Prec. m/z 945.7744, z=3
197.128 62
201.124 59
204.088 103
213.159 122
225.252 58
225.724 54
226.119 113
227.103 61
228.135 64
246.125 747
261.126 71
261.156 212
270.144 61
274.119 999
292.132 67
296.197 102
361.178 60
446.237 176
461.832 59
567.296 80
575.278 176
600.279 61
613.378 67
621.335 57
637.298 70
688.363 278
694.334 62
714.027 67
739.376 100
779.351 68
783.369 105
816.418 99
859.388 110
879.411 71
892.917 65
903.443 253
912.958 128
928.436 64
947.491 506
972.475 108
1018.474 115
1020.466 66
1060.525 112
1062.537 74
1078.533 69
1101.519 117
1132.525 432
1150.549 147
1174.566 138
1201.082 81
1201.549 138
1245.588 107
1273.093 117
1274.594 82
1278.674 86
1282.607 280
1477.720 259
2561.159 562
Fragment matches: 261.16 (y2); 446.24 (y4); 575.28 (y5); 688.36 (y6); 816.42 (y7); 903.44 (y8); 1018.47 (y9); 274.12 (b2); 1245.59 (b10); 1273.09 (y22-NH3²⁺); 246.13 (a2); 201.12 (internal SL); 228.14 (internal LN)
Rank 1: SWYTSLQEHIESELNDSQLENANK
Confidence: highly likely, 90%
Theoretical neutral mass: 2834.2995 Da | Backbone bonds with an ion: 9 of 23 | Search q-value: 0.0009 | Protein match: Asparagine synthetase [glutamine-hydrolyzing] (asns, A3KQK2) | Protein positions: 479-502 | Taxon: Danio rerio

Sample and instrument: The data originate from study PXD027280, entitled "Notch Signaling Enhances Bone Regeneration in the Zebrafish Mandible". Derived from Danio rerio. Conditions of this sample: material: regenerating mandible tissue. The protein sample was treated with trypsin for digestion. Note that the instrument was Q Exactive HF. Where isotope peaks gave a fragment's charge, it was converted to its singly charged m/z.